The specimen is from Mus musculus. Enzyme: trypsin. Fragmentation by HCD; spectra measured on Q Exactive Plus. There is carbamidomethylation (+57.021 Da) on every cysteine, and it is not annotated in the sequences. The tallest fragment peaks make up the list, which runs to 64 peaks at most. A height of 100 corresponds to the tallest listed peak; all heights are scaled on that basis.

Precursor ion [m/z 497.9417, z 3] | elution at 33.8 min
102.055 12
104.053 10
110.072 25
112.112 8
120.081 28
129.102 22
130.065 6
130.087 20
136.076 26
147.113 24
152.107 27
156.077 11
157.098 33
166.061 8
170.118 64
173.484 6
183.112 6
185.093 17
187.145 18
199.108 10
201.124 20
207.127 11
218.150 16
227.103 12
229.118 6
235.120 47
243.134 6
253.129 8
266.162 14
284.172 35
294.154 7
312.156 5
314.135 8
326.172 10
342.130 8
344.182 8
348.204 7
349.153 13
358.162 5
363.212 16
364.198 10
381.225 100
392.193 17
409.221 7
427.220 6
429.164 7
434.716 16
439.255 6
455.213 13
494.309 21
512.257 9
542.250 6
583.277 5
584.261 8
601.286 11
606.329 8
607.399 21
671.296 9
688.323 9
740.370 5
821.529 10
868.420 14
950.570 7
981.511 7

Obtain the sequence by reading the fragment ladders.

The precursor at m/z 497.9417 with charge 3+ has a neutral mass of 1490.803 Da.

We read the y series from the C-terminus, starting from water plus a proton (19.018):
y1 147.113: +128.095 = K
y2 284.172: +137.059 = H
y3 381.225: +97.053 = P
y4 494.309: +113.084 = L/I
y5 607.399: +113.090 = L/I
y? 821.529: +214.130 = a gap consistent with L/I + T
y? 950.570: +129.041 = E
Beyond the last y ion, up to the whole peptide (MH+): 541.24 = a gap that this step does not resolve

b ladder (N-terminus first), start = proton (1.007):
b2 185.093: +184.086 = a gap consistent with P + S
b3 314.135: +129.042 = E
b4 429.164: +115.029 = D
b5 542.250: +113.086 = L/I
b6 671.296: +129.046 = E

Result: [gap 184.086]EDLE[gap 214.130]LLPHK, incomplete where a mass is shown. I and L are not distinguished.

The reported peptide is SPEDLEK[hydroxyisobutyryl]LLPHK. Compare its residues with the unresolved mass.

SP weighs 184.085, for the gap of 184.086.
K[hydroxyisobutyryl] weighs 214.132, for the gap of 214.130.
Calculated mass 1490.798 Da; observed 1490.803 Da.

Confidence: high, 90%
Matched peaks: imm(E) = 102.055, imm(H) = 110.072, y1-H2O = 129.102, y1-NH3 = 130.087, y1 = 147.113, a2 = 157.098, b2 = 185.093, y2-H2O = 266.162, y2 = 284.172, b3 = 314.135, PED internal = 342.130, LPH internal = 348.204, EDL internal = 358.162, y3-H2O = 363.212, y3-NH3 = 364.198, y3 = 381.225, b4 = 429.164, PEDL internal = 455.213, y4 = 494.309, b5 = 542.250, PEDLE internal = 584.261, y5 = 607.399, b6 = 671.296, y6 = 821.529, y7 = 950.570